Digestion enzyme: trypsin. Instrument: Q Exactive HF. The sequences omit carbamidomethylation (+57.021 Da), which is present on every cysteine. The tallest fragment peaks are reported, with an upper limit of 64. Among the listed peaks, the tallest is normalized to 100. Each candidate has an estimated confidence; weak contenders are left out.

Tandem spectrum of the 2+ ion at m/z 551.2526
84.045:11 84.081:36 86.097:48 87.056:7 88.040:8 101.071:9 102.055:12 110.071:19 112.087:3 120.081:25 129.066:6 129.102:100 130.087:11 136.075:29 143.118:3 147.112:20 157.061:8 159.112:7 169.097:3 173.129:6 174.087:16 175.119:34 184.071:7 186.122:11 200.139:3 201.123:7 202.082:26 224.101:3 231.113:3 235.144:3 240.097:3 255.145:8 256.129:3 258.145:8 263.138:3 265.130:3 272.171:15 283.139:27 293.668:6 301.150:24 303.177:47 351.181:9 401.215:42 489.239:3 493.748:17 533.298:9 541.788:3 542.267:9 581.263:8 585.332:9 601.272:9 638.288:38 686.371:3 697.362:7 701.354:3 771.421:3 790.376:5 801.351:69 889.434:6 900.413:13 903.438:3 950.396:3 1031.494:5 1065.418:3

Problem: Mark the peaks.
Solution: y_1 +R (175.119), y_2 +Q (303.177), y_4 +YD (581.263), y_5 +G (638.288), y_6 +Y (801.351), y_7 +V (900.413), b_2 +NS (202.082), b_3 +V (301.150), b_2-H2O (184.071), b_3-H2O (283.139), a_1 (87.056), a_2 (174.087), Imm-Q-NH3 (84.045), Imm-D (88.040), Imm-Q (101.071), Imm-R-NH3 (112.087), Imm-Y (136.075)

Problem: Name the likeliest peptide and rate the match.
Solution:
#1 NSVYGYDQR | 99%

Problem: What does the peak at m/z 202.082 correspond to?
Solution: m/z 202.082: b_2, the first 2 residues (NS), charge 1+.

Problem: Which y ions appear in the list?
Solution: y1, y2, y4, y5, y6 and y7.

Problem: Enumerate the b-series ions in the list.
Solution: b2 and b3.

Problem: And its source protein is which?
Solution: Inositol 2-dehydrogenase (100120331, A0A7M7HEE9), residues 277 to 285.